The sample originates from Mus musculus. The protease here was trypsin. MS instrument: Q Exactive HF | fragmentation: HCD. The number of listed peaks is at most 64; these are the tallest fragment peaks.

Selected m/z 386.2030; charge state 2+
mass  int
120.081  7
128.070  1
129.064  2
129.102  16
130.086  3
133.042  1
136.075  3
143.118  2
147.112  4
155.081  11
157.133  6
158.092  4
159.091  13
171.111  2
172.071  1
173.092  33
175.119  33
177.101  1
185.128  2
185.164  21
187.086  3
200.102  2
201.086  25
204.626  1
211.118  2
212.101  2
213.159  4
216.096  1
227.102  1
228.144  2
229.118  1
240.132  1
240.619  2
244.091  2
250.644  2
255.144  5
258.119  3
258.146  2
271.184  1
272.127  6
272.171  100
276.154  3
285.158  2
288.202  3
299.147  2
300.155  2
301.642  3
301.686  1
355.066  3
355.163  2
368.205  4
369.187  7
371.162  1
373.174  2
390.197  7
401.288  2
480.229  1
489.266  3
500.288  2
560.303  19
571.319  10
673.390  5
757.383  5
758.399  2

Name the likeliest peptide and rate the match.
AEAIDPR
ID confidence: good, 85%

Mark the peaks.
157.133 = AI-CO internal | 158.092 = y(1)-NH3 | 173.092 = a(2) | 175.119 = y(1) | 185.128 = AI internal | 201.086 = b(2) | 229.118 = ID internal | 250.644 = y(4)++ | 255.144 = y(2)-NH3 | 272.171 = y(2) | 300.155 = AID internal | 369.187 = y(3)-H2O | 571.319 = y(5)

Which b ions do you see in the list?
b2.

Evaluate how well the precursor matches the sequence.
With a calculated m/z of 386.2034, the error comes to -1.1 ppm.

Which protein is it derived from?
Mucin-2 (Fcgbpl1, E9PVG8), residues 604 to 610 (other genes whose proteins hold it: 1).